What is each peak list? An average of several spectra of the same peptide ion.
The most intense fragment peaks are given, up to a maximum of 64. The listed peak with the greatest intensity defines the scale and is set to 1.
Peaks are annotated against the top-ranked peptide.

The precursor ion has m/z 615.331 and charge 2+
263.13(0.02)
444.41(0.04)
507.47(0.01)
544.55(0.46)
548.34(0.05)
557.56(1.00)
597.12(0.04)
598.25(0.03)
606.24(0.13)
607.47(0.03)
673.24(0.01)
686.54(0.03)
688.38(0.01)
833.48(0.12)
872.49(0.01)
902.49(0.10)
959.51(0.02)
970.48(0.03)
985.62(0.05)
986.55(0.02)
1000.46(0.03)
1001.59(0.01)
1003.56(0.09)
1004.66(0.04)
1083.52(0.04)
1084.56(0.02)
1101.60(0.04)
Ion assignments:
- 444.41: y4+
- 544.55: b4+
- 557.56: y5+
- 606.24: precursor-H2O++
- 673.24: b5+
- 686.54: y6+
- 688.38: b6-H3PO4+
- 833.48: y7+
- 872.49: b8-H3PO4+
- 902.49: y8-H3PO4+
- 970.48: b8+
- 985.62: b9-H3PO4+
- 986.55: b9-H3PO4+ 13C
- 1000.46: y8+
- 1001.59: y8+ 13C
- 1003.56: y9-H3PO4+
- 1004.66: y9-H3PO4+ 13C
- 1101.60: y9+
First choice: KTS[+79.9663]FEIALLK
Estimated probability: 95%
Competing matches: nothing close
Modifications: phosphorylation on S3 | Calculated mass: 1228.6468 Da | Bond coverage: 7 of 9 | Order taken from the database: A7-L8, L9-K10

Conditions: Organism of origin: Plasmodium falciparum. Fragmentation technique: CID. Low-resolution MS/MS; allow 0.5 m/z on fragment masses.